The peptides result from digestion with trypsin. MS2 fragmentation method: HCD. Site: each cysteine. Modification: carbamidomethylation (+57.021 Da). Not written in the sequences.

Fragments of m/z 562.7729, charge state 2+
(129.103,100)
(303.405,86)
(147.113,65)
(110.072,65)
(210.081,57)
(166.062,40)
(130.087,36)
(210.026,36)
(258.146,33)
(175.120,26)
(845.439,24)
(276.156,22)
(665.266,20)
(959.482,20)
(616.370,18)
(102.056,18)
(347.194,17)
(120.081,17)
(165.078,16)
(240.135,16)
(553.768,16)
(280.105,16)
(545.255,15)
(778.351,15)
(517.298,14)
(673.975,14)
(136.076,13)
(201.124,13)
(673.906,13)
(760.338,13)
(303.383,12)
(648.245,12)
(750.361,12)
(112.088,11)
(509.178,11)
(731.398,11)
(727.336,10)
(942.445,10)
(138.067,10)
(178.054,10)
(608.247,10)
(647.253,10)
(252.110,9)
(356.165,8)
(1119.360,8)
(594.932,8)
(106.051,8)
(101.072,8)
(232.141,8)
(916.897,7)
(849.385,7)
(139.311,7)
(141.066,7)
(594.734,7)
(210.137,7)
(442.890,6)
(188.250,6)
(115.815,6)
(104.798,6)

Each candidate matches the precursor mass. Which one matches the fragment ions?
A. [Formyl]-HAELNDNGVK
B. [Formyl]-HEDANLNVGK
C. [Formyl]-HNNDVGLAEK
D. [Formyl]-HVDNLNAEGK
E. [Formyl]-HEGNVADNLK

Answer: C ([Formyl]-HNNDVGLAEK). Match counts for b and y ions: 3 for A, 3 for B, 15 for C, 3 for D and 3 for E.

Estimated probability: 0.90
Annotated peaks: 102.056 imm. E, 110.072 imm. H, 129.103 y1-H2O, 130.087 y1-NH3, 138.067 a1, 147.113 y1, 166.062 b1, 252.110 a2, 258.146 y2-H2O, 276.156 y2, 280.105 b2, 347.194 y3, 509.178 b4, 517.298 y5, 553.768 precursor-H2O++, 608.247 b5, 616.370 y6, 647.253 b6-H2O, 648.245 b6-NH3, 665.266 b6, 731.398 y7, 750.361 a7, 760.338 b7-H2O, 778.351 b7, 845.439 y8, 849.385 b8, 959.482 y9